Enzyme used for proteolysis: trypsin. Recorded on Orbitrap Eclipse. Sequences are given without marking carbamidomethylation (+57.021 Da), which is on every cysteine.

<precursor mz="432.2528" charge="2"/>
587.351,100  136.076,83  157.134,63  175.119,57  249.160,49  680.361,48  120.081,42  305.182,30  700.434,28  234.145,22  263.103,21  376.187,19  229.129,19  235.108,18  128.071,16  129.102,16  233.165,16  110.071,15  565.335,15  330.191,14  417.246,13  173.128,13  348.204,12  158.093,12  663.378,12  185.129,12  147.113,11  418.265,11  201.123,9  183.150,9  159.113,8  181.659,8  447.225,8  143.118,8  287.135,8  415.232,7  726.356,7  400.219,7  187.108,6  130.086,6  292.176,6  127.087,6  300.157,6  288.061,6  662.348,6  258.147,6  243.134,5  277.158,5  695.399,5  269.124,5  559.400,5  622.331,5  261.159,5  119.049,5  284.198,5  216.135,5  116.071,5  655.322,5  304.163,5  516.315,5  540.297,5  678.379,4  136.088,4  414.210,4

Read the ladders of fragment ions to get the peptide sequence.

The precursor's neutral mass is 862.491 Da, given m/z 432.2528 and charge 2+.

y fragments, read from the C-terminus, starting with one water and one proton (19.018):
y1 175.119: +156.101 = R
y2 304.163: +129.044 = E
y3 417.246: +113.083 = L/I
y5 587.351: +170.105 = maybe A + V, or G + L/I; order not shown
y6 700.434: +113.083 = L/I
What remains between the final y ion and the whole peptide (MH+)? 163.06 = Y

What the steps support is YL<gap 170.105>LER; they leave the rest open. L is written for L/I.

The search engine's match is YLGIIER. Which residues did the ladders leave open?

Gap 170.105 -> GI (170.106)
Its calculated mass is 862.491 Da, and the precursor gives 862.491.

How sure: secure
Fragment assignments:
y1 +R 175.119
y2 +E 304.163
y3 +I 417.246
y5 +GI 587.351
y6 +L 700.434
b2 +YL 277.158
y1-17 158.093
y2-17 287.135
y3-17 400.219
a2 249.160
int LGI 284.198
Y immonium 136.076